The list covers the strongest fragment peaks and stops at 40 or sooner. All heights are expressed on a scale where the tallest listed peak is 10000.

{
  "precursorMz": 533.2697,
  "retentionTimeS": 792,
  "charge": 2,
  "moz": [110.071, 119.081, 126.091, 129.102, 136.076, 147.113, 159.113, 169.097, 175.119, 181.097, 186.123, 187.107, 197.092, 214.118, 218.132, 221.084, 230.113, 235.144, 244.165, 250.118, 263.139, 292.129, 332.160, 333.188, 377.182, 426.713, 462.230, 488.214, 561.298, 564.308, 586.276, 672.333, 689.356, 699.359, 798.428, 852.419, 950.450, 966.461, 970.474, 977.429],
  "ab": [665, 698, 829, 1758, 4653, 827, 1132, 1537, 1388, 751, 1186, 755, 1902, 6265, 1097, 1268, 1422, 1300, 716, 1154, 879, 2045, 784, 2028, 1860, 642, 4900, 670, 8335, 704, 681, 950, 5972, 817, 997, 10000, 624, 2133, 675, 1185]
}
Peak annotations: {"y1+ +R": 175.119, "y3+ +SA": 333.188, "y4+ +E": 462.230, "y5+ +V": 561.298, "y6+ +Q": 689.356, "y7+ +Y": 852.419, "y7++": 426.713, "y8+ +N": 966.461, "b2+ +VN": 214.118, "b3+ +Y": 377.182, "y6-NH3+": 672.333, "b2-NH3+": 197.092, "b4-NH3+": 488.214, "a2+": 186.123, "int. YQ": 292.129, "immonium Y": 136.076}
Shortlist:
1. VNYQVESAR | very high, 99%
Mods: none | Mass error: -0.2 ppm | Intensity explained: 70% | Cleavages seen: 7 of 8 | Residues whose order the peaks leave open: S7-A8

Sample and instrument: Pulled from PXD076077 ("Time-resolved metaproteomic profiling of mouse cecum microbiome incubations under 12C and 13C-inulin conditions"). Cecal microbial cells incubated anaerobically at 37 °C in 10-fold diluted Gifu medium with 4 g/l inulin or U-13C-inulin; proteins trypsin-digested; label-free DDA LC-MS/MS on Orbitrap Fusion. Digest: trypsin. The instrument was Orbitrap Fusion, and the fragmentation method was HCD.